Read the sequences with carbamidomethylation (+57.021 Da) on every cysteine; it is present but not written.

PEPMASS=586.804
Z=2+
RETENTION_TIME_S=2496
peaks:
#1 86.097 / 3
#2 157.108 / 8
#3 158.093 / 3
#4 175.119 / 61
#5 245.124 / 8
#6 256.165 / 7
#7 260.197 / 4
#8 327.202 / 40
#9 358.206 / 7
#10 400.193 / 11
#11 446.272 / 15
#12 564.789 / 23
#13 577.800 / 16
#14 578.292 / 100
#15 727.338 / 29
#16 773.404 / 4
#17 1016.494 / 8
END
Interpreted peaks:
175.12: y1+ +R
446.27: y4+ +LAS
773.40: y7+ +TPE
1016.49: y9+ +NE
400.19: b3+ +RNE
727.34: b6+ +TPE
157.11: y1-H2O+
158.09: y1-NH3+
245.12: y2-NH3+
577.80: prec-H2O++
578.29: prec-NH3++
86.10: imm L/I
Best hit: RNETPELASR (90%)
Mods: none; Neutral mass: 1171.593 Da

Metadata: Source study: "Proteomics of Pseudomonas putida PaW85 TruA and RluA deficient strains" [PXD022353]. Taxon: Pseudomonas putida KT2440. Sample details: strain: PaW85 (KT2440 isogenic); material: whole cells; genotype: truA deletion; medium: M9 glucose + casamino acids; time: mid-log phase. Enzymatic digestion was performed using trypsin. Measured on LTQ Orbitrap XL.